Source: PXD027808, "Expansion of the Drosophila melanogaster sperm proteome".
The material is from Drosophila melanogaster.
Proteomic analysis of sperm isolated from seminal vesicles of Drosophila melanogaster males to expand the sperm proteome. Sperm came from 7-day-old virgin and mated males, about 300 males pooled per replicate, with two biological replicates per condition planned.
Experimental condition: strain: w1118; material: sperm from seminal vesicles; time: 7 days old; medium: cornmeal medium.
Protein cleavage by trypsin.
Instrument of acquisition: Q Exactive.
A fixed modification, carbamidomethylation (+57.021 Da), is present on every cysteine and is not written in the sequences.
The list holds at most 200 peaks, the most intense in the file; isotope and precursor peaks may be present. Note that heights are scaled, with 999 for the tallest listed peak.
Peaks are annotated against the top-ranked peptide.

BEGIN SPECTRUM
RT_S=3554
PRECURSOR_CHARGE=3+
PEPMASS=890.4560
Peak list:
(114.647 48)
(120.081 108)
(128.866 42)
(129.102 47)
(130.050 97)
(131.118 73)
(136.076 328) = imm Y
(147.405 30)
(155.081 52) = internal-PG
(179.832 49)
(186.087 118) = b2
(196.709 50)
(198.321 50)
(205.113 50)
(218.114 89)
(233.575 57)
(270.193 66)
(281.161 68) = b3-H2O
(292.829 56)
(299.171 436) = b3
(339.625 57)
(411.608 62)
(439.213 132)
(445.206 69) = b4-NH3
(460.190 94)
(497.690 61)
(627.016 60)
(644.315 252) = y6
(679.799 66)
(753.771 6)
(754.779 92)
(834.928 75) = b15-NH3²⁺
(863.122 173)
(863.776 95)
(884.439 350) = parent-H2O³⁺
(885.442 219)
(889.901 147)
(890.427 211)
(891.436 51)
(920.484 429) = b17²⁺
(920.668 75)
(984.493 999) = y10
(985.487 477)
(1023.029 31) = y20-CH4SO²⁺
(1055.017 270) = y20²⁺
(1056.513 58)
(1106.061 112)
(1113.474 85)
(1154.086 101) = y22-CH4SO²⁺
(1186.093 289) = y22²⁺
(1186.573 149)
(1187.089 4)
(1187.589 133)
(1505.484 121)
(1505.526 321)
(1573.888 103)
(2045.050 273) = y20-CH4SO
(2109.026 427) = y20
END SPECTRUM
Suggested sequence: QGIYVNTEGRPQQTLPGVSPPGM(+15.99)AR [strong]
Monoisotopic mass: 2668.3391 Da
Mass error: +2.6 ppm
Share of listed intensity explained: 53%
Residues whose order the peaks leave open: Q1-G2, Y4-V5, N6-L15, P16-G17, V18-S19, P20-R25